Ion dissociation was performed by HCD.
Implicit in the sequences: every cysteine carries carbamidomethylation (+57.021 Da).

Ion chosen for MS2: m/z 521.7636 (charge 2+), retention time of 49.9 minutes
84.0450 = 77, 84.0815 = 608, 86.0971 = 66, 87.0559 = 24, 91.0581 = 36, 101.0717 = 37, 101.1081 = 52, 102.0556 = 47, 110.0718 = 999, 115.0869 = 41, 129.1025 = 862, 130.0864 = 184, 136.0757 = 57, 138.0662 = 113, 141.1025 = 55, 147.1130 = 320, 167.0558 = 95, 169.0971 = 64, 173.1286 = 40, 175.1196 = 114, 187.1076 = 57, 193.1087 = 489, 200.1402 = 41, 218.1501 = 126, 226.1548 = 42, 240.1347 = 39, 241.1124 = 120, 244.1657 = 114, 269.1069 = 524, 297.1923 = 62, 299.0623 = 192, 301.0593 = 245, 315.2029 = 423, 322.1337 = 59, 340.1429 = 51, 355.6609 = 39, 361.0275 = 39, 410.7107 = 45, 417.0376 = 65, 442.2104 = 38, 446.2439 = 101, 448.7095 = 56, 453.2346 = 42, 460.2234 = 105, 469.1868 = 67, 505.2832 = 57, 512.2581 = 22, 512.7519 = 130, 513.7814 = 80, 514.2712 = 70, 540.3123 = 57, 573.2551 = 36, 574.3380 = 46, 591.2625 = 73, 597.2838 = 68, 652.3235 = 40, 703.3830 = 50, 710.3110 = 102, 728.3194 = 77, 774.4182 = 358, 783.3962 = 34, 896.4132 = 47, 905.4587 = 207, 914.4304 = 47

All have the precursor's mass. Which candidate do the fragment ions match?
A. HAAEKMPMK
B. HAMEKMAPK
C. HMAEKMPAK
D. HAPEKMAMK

Choose C, HMAEKMPAK. Matched fragment ions of the b and y series: 5 for A, 14 for B, 16 for C and 5 for D.

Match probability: 99%
Matched peaks:
110.0718 Imm-H
129.1025 y1-H2O
84.0815 Imm-K-NH3
269.1069 b2
315.2029 y3
774.4182 y7
147.1130 y1
905.4587 y8
130.0864 y1-NH3
512.7519 prec-H2O(2+)
218.1501 y2
241.1124 a2
460.2234 MAEK internal
710.3110 b6-H2O
446.2439 y4
728.3194 b6
84.0450 Imm-E-H2O
597.2838 b5
469.1868 b4
169.0971 PA internal
297.1923 y3-H2O
322.1337 b3-H2O
448.7095 b8(2+)
141.1025 PA-CO internal
101.1081 Imm-K
340.1429 b3
703.3830 y6
896.4132 b8
102.0556 Imm-E
574.3380 y5
453.2346 y8(2+)
200.1402 y2-H2O
355.6609 b6-H2O(2+)